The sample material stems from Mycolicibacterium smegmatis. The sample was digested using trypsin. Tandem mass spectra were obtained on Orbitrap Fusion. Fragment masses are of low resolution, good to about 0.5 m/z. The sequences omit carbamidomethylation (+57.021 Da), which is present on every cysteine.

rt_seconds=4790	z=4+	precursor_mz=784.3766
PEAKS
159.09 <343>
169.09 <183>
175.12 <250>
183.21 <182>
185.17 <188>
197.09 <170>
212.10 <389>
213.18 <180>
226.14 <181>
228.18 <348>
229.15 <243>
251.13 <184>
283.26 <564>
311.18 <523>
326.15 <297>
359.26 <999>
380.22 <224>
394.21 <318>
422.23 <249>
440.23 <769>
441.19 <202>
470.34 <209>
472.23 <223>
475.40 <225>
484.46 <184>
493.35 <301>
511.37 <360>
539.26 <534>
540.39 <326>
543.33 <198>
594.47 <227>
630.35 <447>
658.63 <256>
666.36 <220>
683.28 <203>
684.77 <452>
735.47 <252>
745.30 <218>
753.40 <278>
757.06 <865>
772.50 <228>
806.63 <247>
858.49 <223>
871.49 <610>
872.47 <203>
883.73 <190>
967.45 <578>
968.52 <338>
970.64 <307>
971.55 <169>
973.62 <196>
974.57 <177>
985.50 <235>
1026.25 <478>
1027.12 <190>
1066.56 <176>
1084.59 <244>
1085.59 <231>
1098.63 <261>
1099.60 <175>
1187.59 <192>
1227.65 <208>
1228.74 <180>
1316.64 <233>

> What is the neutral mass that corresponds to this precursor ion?
3133.477 Da; that is (m/z − 1.00728) times 4.

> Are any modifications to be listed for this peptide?
No, none to report.

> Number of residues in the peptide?
It has 29 residues.

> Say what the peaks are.
757.06 y13++
967.45 b9-H2O
283.26 b5++
1026.25 y19++
684.77 y19+++
630.35 y5
968.52 b9-H2O isotope
493.35 y4
753.40 b7
735.47 b7-H2O
175.12 y1
806.63 y14++
1084.59 b10
985.50 b9
1316.64 y11
594.47 y10++
380.22 b3
858.49 y7
666.36 b6
745.30 y6
973.62 y8
1187.59 y10
251.13 b2
1066.56 b10-H2O or y20-H2O++

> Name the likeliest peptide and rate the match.
LHEGQTSMTVPGGVEVPVEVDDIDHFGNR (secure)